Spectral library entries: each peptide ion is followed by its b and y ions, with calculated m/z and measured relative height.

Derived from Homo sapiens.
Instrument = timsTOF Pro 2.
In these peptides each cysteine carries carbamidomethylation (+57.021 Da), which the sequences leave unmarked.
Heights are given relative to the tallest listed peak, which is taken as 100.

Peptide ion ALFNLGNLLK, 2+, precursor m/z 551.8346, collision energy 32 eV
487.324	74	y4
544.345	34	y5
657.429	97	y6
771.472	40	y7
918.541	100	y8

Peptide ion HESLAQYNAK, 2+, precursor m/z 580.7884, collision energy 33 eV
267.109	50	b2
332.193	43	y3
467.225	100	b4
538.262	41	b5
666.321	61	b6
694.352	48	y6
829.384	34	b7
894.468	35	y8
1023.511	20	y9

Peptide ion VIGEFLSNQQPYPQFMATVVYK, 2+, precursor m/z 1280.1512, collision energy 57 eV
409.245	82	y3
508.313	34	y4
546.292	100	b5
609.361	58	y5
860.451	43	b8
988.510	41	b9
1116.568	45	b10
1443.734	26	y12

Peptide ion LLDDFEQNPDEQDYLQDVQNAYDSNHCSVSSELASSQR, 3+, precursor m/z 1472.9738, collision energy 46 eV
477.242	31	y4
661.363	32	y6
733.340	22	b6
824.871	61	y15^2
861.399	28	b7
882.384	76	y16^2
964.469	25	y9
975.442	68	b8
999.435	38	y18^2
1056.456	49	y19^2
1170.020	100	y21^2
1444.623	48	b12
1487.149	36	y26^2

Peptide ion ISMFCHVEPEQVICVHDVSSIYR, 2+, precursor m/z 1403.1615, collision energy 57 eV
625.330	100	y5
776.322	71	b6
875.390	57	b7
976.485	55	y8
1004.433	63	b8
1447.736	63	y12

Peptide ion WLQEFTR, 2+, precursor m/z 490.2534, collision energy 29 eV
300.171	74	b2
423.235	50	y3
552.278	100	y4
680.336	92	y5
793.420	52	y6

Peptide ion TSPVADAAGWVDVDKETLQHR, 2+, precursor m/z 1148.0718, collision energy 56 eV
385.208	60	b4
456.245	20	b5
571.272	45	b6
642.309	100	b7
654.368	45	y5
713.346	60	b8
770.368	23	b9
783.411	51	y6
956.447	78	b10
1026.533	40	y8
1055.516	29	b11
1125.601	27	y9
1170.543	56	b12
1240.628	47	y10
1339.696	65	y11

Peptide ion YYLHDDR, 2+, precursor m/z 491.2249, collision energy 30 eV
290.146	6	y2
327.134	14	b2
405.173	39	y3
542.232	100	y4
577.277	9	b4
655.316	73	y5
692.304	15	b5
807.331	6	b6
818.379	36	y6

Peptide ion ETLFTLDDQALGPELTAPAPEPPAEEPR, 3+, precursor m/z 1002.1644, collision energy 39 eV
398.203	44	y7^2
491.250	78	b4
511.251	49	y9^2
546.770	81	y10^2
595.296	74	y11^2
630.815	100	y12^2
698.347	45	y6
705.382	66	b6
795.400	47	y7
879.439	37	y17^2
1021.495	74	y9
1189.585	52	y11
1247.615	48	b11
1260.622	34	y12
1304.637	34	b12

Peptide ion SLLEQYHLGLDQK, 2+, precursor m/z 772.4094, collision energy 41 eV
275.171	56	y2
314.207	52	b3
390.198	72	y3
443.250	59	b4
503.282	74	y4
560.304	52	y5
571.309	25	b5
673.388	88	y6
734.372	80	b6
810.447	100	y7
871.431	98	b7
973.510	75	y8
984.515	71	b8
1041.536	30	b9
1101.569	54	y9
1154.620	36	b10
1230.611	37	y10
1269.647	42	b11
1343.695	18	y11

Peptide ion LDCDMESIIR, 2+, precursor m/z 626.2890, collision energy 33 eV
389.149	30	b3
401.287	44	y3
488.319	100	y4
504.176	18	b4
617.362	56	y5
635.216	64	b5
748.402	21	y6
863.429	24	y7
1023.460	19	y8
1138.487	36	y9